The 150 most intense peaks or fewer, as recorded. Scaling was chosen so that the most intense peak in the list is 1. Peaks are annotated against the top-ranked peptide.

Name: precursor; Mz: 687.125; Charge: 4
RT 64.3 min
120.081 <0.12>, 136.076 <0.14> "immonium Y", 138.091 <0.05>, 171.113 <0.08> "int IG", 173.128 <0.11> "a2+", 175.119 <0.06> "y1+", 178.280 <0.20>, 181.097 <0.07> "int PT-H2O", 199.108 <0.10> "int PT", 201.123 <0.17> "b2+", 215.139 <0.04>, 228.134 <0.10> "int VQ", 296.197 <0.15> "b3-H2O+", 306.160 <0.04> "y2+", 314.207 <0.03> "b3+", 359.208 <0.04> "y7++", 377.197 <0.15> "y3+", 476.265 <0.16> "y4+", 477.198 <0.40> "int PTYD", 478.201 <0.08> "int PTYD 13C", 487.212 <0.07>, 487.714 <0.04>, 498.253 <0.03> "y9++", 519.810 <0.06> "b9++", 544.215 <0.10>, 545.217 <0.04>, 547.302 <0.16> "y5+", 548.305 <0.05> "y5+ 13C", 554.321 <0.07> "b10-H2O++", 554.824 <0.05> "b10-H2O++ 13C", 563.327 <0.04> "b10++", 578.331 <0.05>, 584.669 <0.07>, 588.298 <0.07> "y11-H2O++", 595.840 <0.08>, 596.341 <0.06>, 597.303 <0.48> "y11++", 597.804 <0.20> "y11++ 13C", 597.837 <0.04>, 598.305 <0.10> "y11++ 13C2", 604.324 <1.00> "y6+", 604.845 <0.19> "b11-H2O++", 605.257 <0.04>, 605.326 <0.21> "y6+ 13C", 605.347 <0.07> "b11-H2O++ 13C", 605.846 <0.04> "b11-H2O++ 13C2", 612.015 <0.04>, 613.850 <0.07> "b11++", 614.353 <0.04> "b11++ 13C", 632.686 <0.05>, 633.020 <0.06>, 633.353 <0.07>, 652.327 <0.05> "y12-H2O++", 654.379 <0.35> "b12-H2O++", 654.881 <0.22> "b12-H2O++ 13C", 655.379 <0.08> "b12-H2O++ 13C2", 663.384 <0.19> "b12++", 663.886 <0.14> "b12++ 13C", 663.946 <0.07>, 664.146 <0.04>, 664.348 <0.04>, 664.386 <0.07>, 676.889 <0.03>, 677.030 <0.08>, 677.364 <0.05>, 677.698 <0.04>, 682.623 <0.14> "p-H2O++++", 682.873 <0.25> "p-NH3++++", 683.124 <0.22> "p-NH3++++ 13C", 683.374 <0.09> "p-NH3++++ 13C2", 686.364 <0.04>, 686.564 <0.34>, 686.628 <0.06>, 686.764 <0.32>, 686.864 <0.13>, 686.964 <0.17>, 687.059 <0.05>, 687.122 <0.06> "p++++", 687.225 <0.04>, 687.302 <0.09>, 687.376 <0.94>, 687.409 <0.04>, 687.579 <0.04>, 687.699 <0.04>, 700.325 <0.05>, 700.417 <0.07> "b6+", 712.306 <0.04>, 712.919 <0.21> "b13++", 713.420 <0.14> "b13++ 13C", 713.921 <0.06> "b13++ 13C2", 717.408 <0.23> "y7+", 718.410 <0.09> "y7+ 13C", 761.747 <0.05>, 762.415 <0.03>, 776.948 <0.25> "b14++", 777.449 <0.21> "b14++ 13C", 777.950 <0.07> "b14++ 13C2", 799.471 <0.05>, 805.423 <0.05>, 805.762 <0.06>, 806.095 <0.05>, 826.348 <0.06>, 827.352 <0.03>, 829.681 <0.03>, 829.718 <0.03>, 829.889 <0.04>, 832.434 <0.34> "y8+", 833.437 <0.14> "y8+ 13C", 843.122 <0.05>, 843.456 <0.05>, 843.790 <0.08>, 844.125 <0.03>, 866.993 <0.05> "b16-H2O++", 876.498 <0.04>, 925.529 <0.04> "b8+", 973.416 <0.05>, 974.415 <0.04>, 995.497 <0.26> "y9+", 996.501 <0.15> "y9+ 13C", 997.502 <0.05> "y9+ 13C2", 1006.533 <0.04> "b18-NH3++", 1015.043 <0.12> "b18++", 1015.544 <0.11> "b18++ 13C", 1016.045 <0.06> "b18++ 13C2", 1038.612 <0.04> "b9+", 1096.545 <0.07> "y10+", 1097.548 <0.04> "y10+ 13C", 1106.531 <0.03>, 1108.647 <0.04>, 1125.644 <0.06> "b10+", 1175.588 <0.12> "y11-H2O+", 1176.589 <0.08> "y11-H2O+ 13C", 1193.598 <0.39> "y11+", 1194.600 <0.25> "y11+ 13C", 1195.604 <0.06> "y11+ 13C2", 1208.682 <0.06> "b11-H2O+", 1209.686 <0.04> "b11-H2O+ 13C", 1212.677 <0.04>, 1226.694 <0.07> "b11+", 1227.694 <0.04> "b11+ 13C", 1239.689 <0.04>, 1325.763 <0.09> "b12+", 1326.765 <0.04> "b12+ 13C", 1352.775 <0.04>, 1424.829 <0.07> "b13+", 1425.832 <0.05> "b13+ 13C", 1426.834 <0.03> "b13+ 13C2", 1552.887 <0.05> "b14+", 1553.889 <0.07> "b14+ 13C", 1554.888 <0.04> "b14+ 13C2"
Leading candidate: LSLMVRPQLSTVVQPTYDIGAVAMR (very strong, 99%)
Calculated monoisotopic mass: 2744.4717 Da
Share of listed intensity explained: 69%
Organism: Bacillus subtilis
Neutral mass: 2744.471 Da

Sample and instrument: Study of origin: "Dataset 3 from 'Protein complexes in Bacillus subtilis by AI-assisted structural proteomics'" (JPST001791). Sample from Bacillus subtilis subsp. subtilis str. 168. The sample: strain: 168; material: cells, soluble proteome; treatment: in-cell crosslinking with DSSO; extract: crosslinked peptides enriched by cation exchange and size exclusion chromatography. Proteins were subjected to digestion with trypsin. Instrument | Orbitrap Fusion Lumos.